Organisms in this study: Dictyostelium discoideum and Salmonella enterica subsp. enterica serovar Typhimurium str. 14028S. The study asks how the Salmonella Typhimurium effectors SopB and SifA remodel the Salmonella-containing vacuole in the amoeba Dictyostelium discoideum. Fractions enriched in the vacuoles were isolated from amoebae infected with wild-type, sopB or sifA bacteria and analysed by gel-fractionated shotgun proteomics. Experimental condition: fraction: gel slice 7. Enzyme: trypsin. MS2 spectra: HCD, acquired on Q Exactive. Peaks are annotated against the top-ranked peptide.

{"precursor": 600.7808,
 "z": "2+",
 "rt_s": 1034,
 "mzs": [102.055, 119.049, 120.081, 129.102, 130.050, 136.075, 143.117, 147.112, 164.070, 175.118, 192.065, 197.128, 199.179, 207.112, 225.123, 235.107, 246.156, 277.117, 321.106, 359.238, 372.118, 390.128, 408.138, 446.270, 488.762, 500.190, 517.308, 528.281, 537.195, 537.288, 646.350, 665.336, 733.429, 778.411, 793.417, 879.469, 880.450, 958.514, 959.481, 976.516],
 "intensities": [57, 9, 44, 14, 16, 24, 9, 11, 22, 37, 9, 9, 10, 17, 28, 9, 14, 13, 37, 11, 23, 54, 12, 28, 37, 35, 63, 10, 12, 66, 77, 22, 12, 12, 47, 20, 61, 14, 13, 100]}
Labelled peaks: y1 = 175.12, y2 = 246.16, y3 = 359.24, y4 = 446.27, y5 = 517.31, y6 = 646.35, y7 = 793.42, y8 = 880.45, b1 = 192.07, b2 = 321.11, b3 = 408.14, b3-H2O = 390.13, b4-H2O = 537.20, a1 = 164.07, internal SF-CO = 207.11, internal SF = 235.11, internal FE = 277.12, imm(E) = 102.06, imm(F) = 120.08, imm(Y) = 136.08
Match: (fo)-YESFEASIAR
Conf.: 90%
Molecular formula: C53H77N13O19 | Error: +1.0 ppm | Explained intensity: 58% | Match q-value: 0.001 | Protein's organism: Dictyostelium discoideum | Precursor neutral mass: 1199.547 Da | Residues whose order the peaks leave open: none